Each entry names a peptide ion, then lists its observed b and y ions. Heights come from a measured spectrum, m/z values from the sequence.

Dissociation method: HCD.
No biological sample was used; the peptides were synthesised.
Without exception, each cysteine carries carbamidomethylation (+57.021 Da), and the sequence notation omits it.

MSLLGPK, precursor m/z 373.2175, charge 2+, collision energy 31
147.113	8	y1
219.080	9	b2
244.166	38	y2
301.187	73	y3
332.164	2	b3
414.271	39	y4
527.355	26	y5
614.387	100	y6

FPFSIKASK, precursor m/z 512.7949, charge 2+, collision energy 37
147.113	16	y1
234.145	18	y2
245.128	59	b2
305.182	33	y3
317.200	1	y6^2+
390.734	11	y7^2+
392.197	3	b3
433.277	39	y4
439.261	83	y8^2+
479.229	4	b4
546.361	18	y5
633.393	100	y6
720.408	1	b6
780.461	98	y7
791.445	1	b7
877.514	19	y8

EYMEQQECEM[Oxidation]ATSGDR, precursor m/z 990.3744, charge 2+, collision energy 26
175.119	10	y1
293.113	52	b2
347.167	45	y3
424.154	27	b3
434.199	75	y4
553.196	29	b4
606.284	72	y6
681.255	28	b5
714.280	20	y12^2+
753.320	47	y7
778.801	15	y13^2+
809.313	22	b6
844.321	39	y14^2+
882.362	53	y8
938.356	24	b7
1042.393	100	y9
1171.435	98	y10
1299.494	71	y11
1427.553	28	y12
1556.595	7	y13

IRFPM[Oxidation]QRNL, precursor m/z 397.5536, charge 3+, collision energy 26
132.102	31	y1
209.134	2	b3^2+
246.145	2	y2
257.660	9	b4^2+
270.192	19	b2
331.178	10	b5^2+
387.700	12	y6^2+
402.246	16	y3
417.261	69	b3
461.234	3	y7^2+
473.258	10	b7^2+
530.279	100	b8^2+
539.285	58	y8^2+
661.349	6	b5
677.340	9	y5
774.393	3	y6

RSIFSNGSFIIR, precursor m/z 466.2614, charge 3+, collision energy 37
175.119	68	y1
244.140	14	b2
274.681	3	y4^2+
288.203	67	y2
296.166	2	b5^2+
357.224	86	b3
381.698	6	b7^2+
401.287	100	y3
504.293	65	b4
548.355	95	y4
591.325	35	b5
635.388	28	y5
692.409	33	y6
705.368	12	b6
762.389	19	b7
806.452	9	y7
849.421	5	b8
893.484	4	y8
996.490	3	b9

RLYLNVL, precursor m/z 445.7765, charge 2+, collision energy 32
132.102	20	y1
231.170	4	y2
270.192	5	b2
433.256	34	b3
546.340	24	b4
660.383	100	b5
759.451	13	b6

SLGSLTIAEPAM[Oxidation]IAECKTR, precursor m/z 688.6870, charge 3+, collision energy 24
175.119	2	y1
201.123	39	b2
258.145	13	b3
345.177	14	b4
458.261	9	b5
512.749	2	y8^2+
559.309	5	b6
564.292	3	y4
596.794	42	y10^2+
661.316	21	y11^2+
672.393	2	b7
693.335	3	y5
696.834	81	y12^2+
753.376	51	y13^2+
764.372	5	y6
803.900	100	y14^2+
860.442	30	y15^2+
903.958	14	y16^2+
932.469	89	y17^2+
1024.491	1	y8
1192.581	13	y10
1321.624	3	y11
1392.661	4	y12

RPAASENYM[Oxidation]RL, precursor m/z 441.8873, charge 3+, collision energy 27
132.102	4	y1
242.137	5	b5^2+
254.161	12	b2
288.203	23	y2
299.655	16	y4^2+
306.659	3	b6^2+
325.198	35	b3
356.676	4	y5^2+
363.680	5	b7^2+
396.235	100	b4
421.197	1	y6^2+
435.238	55	y3
483.267	62	b5
596.780	4	b10^2+
598.302	56	y4
612.310	68	b6
712.345	44	y5
726.353	45	b7
841.387	5	y6
889.416	3	b8
928.419	2	y7

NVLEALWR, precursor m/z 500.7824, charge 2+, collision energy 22
175.119	2	y1
214.119	47	b2
327.203	12	b3
361.198	5	y2
394.227	5	y6^2+
443.761	2	y7^2+
456.245	4	b4
474.282	5	y3
527.282	2	b5
545.319	14	y4
640.366	1	b6
674.362	33	y5
787.446	100	y6

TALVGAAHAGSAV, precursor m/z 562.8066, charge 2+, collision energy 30
118.086	8	y1
173.092	64	b2
189.123	7	y2
286.176	70	b3
385.245	6	b4
404.214	3	y5
420.222	4	y10^2+
442.266	2	b5
476.764	3	y11^2+
541.273	10	y6
612.310	8	y7
683.347	8	y8
740.369	100	y9
839.437	50	y10
936.490	3	b11
952.521	20	y11